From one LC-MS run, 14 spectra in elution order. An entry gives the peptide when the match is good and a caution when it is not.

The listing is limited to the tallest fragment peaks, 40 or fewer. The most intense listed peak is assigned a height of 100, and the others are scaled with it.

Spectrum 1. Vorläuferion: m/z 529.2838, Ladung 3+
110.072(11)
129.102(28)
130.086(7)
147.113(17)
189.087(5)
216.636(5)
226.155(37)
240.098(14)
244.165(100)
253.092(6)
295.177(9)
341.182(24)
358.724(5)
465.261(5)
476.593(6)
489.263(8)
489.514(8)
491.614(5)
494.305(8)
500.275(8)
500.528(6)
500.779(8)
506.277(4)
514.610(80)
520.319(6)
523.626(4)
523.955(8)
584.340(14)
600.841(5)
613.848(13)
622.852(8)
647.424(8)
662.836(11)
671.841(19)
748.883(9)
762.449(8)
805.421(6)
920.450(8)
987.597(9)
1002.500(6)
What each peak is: none
Candidates, best first: not identified

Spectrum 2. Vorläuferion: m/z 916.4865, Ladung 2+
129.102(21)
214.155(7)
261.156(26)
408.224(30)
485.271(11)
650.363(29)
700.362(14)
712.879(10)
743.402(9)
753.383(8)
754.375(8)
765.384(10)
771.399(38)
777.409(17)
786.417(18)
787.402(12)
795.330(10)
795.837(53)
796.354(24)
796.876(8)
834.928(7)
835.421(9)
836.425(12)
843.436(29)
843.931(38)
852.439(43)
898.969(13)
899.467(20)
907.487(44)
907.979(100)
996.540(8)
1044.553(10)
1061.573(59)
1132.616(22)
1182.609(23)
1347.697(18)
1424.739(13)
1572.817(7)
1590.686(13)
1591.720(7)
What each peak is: 261.156 [y2 +NK] | 408.224 [y3 +F] | 650.363 [y5 +NK] | 765.384 [y6 +D] | 836.425 [y7 +A] | 1061.573 [y9 +PK] | 1132.616 [y10 +A] | 1347.697 [y12 +SQ] | 852.439 [y15++ +LNE] | 485.271 [b4] | 700.362 [b6 +SQ] | 771.399 [b7 +A] | 996.540 [b9 +PK] | 1182.609 [b11 +AD] | 1424.739 [b13 +NK] | 712.879 [b13++] | 786.417 [b14++ +F] | 843.436 [b15++ +N] | 129.102 [y1-H2O] | 1044.553 [y9-NH3] | 843.931 [y15-NH3++] | 753.383 [b7-H2O] | 754.375 [b7-NH3] | 777.409 [b14-H2O++] | 834.928 [b15-NH3++] | 743.402 [a7] | 907.487 [prec-H2O++] | 907.979 [prec-NH3++]
Candidates, best first:
  KLNESQAPKADNKFNK (likely, 75%)

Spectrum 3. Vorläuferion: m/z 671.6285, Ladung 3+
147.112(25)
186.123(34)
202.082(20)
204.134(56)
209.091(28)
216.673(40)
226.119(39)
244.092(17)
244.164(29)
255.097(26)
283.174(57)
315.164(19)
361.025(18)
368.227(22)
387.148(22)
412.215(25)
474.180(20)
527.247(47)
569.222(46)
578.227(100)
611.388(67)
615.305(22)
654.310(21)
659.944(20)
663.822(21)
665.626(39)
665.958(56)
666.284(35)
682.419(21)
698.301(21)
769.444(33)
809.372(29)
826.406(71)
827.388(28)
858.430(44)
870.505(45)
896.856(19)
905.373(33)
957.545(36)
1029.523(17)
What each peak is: none
Candidates, best first: not identified

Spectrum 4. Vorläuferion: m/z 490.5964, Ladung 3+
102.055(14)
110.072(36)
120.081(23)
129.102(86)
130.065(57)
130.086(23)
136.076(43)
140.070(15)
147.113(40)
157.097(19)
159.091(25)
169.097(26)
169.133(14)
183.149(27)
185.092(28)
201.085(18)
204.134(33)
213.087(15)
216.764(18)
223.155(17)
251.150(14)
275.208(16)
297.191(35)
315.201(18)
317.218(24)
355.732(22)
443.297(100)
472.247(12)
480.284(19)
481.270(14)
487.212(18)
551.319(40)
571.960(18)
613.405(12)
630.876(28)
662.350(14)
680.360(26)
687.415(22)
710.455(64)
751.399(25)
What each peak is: 147.113 [y1 +K] | 275.208 [y2 +K] | 443.297 [y4 +PA] | 613.405 [y6 +AV] | 710.455 [y7 +P] | 355.732 [y7++] | 185.092 [b2 +SP] | 487.212 [b5 +STN] | 129.102 [y1-H2O] | 130.086 [y1-NH3] | 157.097 [a2] | 297.191 [PAK internal] | 159.091 [W immonium]
Candidates, best first:
  SPSTNWSPAVPAKK (confident, 99%)
Intensity explained: 44%
Taxon: Mus musculus
Residues whose order the peaks leave open: S1-P2, S3-N5, W6-S7, A9-V10, P11-A12

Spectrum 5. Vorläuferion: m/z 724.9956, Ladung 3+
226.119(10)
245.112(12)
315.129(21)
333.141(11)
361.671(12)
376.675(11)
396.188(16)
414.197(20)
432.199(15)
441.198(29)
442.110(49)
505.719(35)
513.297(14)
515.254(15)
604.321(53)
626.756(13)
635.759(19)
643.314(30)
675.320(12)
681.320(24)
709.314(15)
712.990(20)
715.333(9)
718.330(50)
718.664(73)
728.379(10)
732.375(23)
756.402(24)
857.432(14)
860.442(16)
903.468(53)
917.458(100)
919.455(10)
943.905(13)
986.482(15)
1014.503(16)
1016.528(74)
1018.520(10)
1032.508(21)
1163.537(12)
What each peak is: 245.112 [y2 +PE] | 515.254 [y5 +RGG] | 643.314 [y6 +Q] | 756.402 [y7 +I] | 903.468 [y8 +F] | 1032.508 [y9 +E] | 1163.537 [y10 +M] | 513.297 [b4] | 728.379 [b6 +SQ] | 441.198 [b7++ +E[+23.9581]] | 505.719 [b8++ +E] | 635.759 [b10++ +ME] | 1014.503 [y9-H2O] | 432.199 [b7-H2O++] | 626.756 [b10-H2O++]
Candidates, best first:
  RKPMSQEEMEFIQRGGPE with an aluminium ion in place of three protons (+23.958 Da); the site is not settled (probable, 90%)

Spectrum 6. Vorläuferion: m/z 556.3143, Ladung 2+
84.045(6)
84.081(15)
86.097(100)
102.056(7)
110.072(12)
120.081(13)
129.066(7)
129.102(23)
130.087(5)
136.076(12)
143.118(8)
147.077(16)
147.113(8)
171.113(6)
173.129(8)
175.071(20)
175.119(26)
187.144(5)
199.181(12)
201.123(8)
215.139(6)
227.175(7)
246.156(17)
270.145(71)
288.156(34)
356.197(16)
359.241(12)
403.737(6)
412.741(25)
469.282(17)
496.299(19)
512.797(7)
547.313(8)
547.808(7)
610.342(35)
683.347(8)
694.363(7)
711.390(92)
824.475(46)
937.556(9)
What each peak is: 175.119 [y1 +R] | 246.156 [y2 +A] | 359.241 [y3 +L] | 496.299 [y4 +H] | 610.342 [y5 +N] | 711.390 [y6 +T] | 356.197 [y6++] | 824.475 [y7 +L] | 412.741 [y7++] | 937.556 [y8 +L] | 469.282 [y8++] | 512.797 [y9++ +S] | 175.071 [b2 +SS] | 288.156 [b3 +L] | 694.363 [y6-NH3] | 403.737 [y7-H2O++] | 270.145 [b3-H2O] | 147.077 [a2] | 547.313 [prec-H2O++] | 173.129 [SL-CO internal] | 187.144 [LT-CO internal] | 199.181 [LL-CO internal] | 201.123 [SL internal] | 215.139 [LT internal] | 227.175 [LL internal] | 86.097 [L/I immonium] | 110.072 [H immonium]
Candidates, best first:
  SSLLTNHLAR (confident, 99%)
Intensity explained: 84%
Taxon: Mus musculus
Residues whose order the peaks leave open: none

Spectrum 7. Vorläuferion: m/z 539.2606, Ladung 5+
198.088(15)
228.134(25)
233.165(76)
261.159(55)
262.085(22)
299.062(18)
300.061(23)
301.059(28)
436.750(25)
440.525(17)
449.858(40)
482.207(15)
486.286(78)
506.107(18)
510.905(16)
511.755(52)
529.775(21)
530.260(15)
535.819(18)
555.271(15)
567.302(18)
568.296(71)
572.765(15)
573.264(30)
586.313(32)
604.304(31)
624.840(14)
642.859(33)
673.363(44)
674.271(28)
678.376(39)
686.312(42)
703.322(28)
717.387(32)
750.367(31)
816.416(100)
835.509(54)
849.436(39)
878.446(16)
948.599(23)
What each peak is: 511.755 [y9++] | 568.296 [y10++ +L] | 624.840 [y11++ +L] | 673.363 [y12++ +P] | 449.858 [b11+++] | 482.207 [b12+++ +P]
Candidates, best first:
  REDQSSHEVLQPLLSSSEGRPFR with a calcium ion in place of two protons (+37.947 Da) (unlocalised) (possible, 40%)

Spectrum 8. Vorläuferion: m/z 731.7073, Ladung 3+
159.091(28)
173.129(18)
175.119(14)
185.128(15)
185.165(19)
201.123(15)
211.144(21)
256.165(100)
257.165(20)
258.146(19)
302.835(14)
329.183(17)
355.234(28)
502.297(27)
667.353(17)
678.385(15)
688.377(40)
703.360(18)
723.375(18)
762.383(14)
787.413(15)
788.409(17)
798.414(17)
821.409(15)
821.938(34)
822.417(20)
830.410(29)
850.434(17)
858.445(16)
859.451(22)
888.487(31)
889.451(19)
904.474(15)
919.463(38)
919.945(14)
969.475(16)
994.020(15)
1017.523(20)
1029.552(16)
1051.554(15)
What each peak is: 502.297 [y4] | 688.377 [y5 +W] | 888.487 [y7 +SI] | 919.945 [y14++] | 969.475 [y15++ +V] | 256.165 [b3 +AAI] | 355.234 [b4 +V] | 258.146 [y2-NH3] | 159.091 [W immonium]
Candidates, best first:
  AAIVYH[+15.9949]TKEM[+15.9949]ESIWNLQK (unlikely, 30%)

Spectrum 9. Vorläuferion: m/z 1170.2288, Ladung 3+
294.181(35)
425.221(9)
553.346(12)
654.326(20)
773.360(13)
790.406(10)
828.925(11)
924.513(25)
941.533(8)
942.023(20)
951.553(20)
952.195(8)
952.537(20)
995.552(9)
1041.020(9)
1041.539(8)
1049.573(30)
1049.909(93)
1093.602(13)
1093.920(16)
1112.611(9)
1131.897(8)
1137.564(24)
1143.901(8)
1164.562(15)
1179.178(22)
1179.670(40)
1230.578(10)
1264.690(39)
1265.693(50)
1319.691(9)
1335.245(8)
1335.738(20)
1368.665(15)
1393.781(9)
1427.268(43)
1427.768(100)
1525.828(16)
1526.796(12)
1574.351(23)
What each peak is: 553.346 [y5] | 951.553 [y9] | 828.925 [y15++] | 1041.020 [y19++] | 1368.665 [y26++] | 773.360 [b7] | 1319.691 [y26-H3PO4++] | 1230.578 [b24-H3PO4++] | 1137.564 [prec-H3PO4+++] | 1164.562 [prec-NH3+++]
Candidates, best first:
  KEQAGQMPETAAGEPTPEPPRTSS[+79.9663]PTSLPPLAR (possible, 45%)
  KEQAGQMPETAAGEPTPEPPRTS[+79.9663]SPTSLPPLAR (unlikely, 10%)
Same sequence; the site is what is uncertain.

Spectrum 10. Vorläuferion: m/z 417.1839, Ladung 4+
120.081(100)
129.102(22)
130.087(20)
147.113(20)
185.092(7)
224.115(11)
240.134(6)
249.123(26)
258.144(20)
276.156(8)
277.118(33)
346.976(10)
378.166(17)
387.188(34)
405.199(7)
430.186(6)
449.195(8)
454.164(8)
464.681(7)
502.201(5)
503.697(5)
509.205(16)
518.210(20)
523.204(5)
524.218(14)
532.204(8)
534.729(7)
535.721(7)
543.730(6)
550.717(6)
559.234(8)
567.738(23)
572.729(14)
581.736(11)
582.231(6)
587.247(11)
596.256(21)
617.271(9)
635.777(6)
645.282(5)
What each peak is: 147.113 [y1 +K] | 276.156 [y2 +E] | 518.210 [y8++] | 596.256 [y10++ +GV] | 277.118 [b2 +FE] | 378.166 [b3 +T] | 129.102 [y1-H2O] | 130.087 [y1-NH3] | 258.144 [y2-H2O] | 509.205 [y8-H2O++] | 559.234 [y9-NH3++] | 587.247 [y10-H2O++] | 635.777 [y11-H2O++] | 249.123 [a2] | 120.081 [F immonium]
Candidates, best first:
  FETPGVMQFSVEEK with a calcium ion in place of two protons (+37.947 Da); the site is not settled (probable, 90%)
Taxon: Mus musculus

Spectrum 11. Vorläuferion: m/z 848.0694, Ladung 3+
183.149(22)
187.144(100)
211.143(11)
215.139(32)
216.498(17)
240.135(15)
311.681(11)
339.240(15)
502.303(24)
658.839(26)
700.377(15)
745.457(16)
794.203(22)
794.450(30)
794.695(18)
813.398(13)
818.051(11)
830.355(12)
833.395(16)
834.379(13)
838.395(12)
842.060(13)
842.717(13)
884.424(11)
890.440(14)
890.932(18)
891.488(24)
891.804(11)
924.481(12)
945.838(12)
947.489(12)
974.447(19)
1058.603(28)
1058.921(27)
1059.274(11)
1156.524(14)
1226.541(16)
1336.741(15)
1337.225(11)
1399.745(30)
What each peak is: 311.681 [y5++] | 658.839 [y11++] | 215.139 [b2 +TI] | 1226.541 [b12] | 187.144 [a2] | 842.060 [prec-H2O+++]
Candidates, best first:
  TIIDMSSANGVDYVIMGMPHRGR, carrying a sodium ion in place of a proton (+21.982 Da) at an undetermined site (possible, 40%)

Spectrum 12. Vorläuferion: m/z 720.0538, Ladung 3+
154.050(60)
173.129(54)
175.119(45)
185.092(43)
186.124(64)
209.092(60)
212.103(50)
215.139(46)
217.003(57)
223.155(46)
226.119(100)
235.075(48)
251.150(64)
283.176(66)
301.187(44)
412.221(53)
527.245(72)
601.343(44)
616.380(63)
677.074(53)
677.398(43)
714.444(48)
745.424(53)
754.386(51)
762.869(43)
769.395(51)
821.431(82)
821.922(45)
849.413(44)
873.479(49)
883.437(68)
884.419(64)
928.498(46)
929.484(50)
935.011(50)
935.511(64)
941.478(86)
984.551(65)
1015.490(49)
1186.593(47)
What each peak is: 175.119 [y1 +R] | 616.380 [y6] | 745.424 [y7 +E] | 873.479 [y8 +Q] | 928.498 [b11]
Candidates, best first:
  GISGSIGVVASINEQEGIATVR via the M+1 peak (possible, 55%)

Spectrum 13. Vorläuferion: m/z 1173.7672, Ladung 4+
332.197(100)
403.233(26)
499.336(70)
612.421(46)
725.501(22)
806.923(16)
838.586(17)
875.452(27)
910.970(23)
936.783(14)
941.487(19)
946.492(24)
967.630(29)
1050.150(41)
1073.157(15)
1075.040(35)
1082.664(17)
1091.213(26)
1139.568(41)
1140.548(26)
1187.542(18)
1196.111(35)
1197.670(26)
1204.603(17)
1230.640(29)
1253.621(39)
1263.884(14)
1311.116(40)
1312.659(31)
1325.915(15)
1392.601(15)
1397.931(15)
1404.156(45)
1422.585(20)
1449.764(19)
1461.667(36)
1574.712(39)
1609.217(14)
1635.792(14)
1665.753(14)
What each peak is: 499.336 [y4] | 612.421 [y5 +L] | 725.501 [y6 +I] | 838.586 [y7 +L] | 967.630 [y8 +E] | 1082.664 [y9 +D] | 1197.670 [y10 +D] | 1449.764 [y12 +HD] | 806.923 [y13++ +Y] | 875.452 [y14++ +H] | 910.970 [y15++ +A] | 946.492 [y16++ +A] | 1075.040 [y18++ +EQ] | 1139.568 [y19++ +E] | 1196.111 [y20++ +L] | 1253.621 [y21++ +D] | 1311.116 [y22++ +D] | 1404.156 [y23++ +W] | 1461.667 [y24++ +D] | 1574.712 [y26++ +PE] | 1050.150 [y26+++] | 332.197 [b3 +AFL] | 403.233 [b4 +A] | 1609.217 [y27-H3PO4++] | 1665.753 [y28-H3PO4++]
Candidates, best first:
  AFLATDWNDDDLS[+79.9663]PEDWDDLEEQAAHYHDDDELILPVKR (likely, 80%)

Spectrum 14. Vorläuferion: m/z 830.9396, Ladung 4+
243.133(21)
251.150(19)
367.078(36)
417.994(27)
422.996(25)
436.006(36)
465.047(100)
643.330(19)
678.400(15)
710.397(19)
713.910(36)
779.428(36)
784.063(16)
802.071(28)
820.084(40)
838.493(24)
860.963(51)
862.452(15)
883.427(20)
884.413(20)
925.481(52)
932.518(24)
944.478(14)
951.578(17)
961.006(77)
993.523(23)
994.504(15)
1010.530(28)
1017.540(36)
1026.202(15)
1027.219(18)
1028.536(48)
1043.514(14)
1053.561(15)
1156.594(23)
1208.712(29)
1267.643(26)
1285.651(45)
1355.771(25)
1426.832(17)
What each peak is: 710.397 [y6] | 838.493 [y7 +K] | 951.578 [y8 +L] | 1208.712 [y11 +GSL] | 1355.771 [y12 +F] | 678.400 [y12++] | 1426.832 [y13 +A] | 713.910 [y13++] | 779.428 [y14++ +M] | 860.963 [y15++ +Y] | 925.481 [y16++ +E] | 961.006 [y17++ +A] | 1017.540 [y18++ +L] | 1026.202 [y27+++] | 243.133 [b2 +EL] | 1028.536 [b9] | 1285.651 [b11 +WA] | 643.330 [b11++] | 1010.530 [b9-H2O] | 1267.643 [b11-H2O] | 251.150 [IH internal]
Candidates, best first:
  ELVTNRTVDWALAEYMAFGSLLKEGIHVR via the M+2 peak (probable, 90%)
Intensity explained: 56%
Taxon: Mus musculus
Residues whose order the peaks leave open: E1-L2, V3-D9, W10-A11, G19-L21, E24-R29

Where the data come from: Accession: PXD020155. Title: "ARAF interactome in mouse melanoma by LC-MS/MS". Source species: Mus musculus. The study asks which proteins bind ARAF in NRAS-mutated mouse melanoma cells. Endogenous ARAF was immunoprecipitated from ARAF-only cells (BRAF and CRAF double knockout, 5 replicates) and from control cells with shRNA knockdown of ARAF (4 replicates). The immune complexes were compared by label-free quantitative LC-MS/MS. Digestion enzyme: trypsin. Fragmentation: HCD; instrument: Q Exactive HF-X.